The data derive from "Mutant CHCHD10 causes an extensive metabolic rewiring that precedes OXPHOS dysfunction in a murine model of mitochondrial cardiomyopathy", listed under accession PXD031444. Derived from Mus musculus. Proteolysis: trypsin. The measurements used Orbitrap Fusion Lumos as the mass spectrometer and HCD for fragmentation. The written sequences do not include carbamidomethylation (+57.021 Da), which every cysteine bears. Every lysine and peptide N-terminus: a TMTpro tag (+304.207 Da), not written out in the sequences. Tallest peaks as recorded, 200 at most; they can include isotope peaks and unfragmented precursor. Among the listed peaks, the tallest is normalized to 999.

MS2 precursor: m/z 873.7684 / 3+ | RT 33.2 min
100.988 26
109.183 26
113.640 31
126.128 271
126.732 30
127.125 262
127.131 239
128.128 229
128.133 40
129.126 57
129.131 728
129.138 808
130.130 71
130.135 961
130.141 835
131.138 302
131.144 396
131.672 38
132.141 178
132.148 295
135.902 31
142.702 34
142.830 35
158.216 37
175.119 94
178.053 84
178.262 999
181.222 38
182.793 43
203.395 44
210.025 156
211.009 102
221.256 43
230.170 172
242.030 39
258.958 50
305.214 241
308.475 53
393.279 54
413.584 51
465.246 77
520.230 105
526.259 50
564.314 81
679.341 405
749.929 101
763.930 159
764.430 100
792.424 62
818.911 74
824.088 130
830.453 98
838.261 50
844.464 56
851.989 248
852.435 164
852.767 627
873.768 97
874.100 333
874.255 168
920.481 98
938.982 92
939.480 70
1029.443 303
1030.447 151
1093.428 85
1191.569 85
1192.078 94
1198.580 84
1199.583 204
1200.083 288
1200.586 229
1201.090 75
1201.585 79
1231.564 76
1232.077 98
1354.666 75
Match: CVDLQSSKPAEM[+15.9949]EACNR
Chance of being right: 0.99
Mods: oxidation on M12
Precursor mass error: +3.3 ppm
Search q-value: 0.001
Protein match: Papilin (Papln, Q9EPX2)
Precursor neutral mass: 2618.283 Da
Residues whose order the peaks leave open: S6-K8, P9-E13, A14-N16
Annotation:
- reporter, 130.135
- reporter, 130.141
- reporter, 129.138
- reporter, 129.131
- b3+, 679.341
- reporter, 131.144
- y9-CH4SO+, 1029.443
- reporter, 131.138
- reporter, 132.148
- reporter, 126.128
- reporter, 127.125
- whole tag, 305.214
- reporter, 127.131
- reporter, 128.128
- reporter, 132.141
- p-CH4SO+++, 852.435
- b8++, 763.930
- y9-CH4SO+ isotope, 1030.447
- y4+, 520.230
- a4+, 764.430
- b5+, 920.481
- p+++, 873.768
- y1+, 175.119
- b2+, 564.314
- b1+, 465.246
- reporter, 130.130
- b4+, 792.424
- reporter, 129.126
- reporter, 128.133